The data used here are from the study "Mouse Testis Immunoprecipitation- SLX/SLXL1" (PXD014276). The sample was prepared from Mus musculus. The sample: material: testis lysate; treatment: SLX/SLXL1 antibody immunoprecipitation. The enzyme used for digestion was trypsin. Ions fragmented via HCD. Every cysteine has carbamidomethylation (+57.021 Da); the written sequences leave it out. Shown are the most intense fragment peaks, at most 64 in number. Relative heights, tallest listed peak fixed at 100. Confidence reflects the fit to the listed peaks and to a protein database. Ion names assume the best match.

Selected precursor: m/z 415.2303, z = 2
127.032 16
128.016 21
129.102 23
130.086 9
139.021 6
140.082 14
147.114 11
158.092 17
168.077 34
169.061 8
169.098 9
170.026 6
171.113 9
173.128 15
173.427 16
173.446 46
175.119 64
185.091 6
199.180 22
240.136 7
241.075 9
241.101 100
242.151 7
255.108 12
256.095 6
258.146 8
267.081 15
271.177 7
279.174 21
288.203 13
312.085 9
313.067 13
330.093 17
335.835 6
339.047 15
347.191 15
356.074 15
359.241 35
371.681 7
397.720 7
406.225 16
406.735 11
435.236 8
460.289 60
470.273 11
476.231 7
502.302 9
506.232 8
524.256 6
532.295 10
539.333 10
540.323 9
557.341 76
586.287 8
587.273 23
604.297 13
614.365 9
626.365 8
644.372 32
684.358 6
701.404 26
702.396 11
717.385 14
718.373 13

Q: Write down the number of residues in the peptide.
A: Residues: 8.

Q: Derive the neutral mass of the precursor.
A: The expression (m/z − 1.00728) × 2 evaluates to 828.446 Da.

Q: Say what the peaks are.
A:
175.119,y1
288.203,y2
359.241,y3
460.289,y4
557.341,y5
279.174,y5^2+
644.372,y6
271.177,y2-17
539.333,y5-18
626.365,y6-18
168.077,b2-18
169.061,b2-17
255.108,b3-18
256.095,b3-17
158.092,a2
406.225,prec-18^2+
185.091,internal-SP

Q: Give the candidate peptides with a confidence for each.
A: QGSPTALR (99%)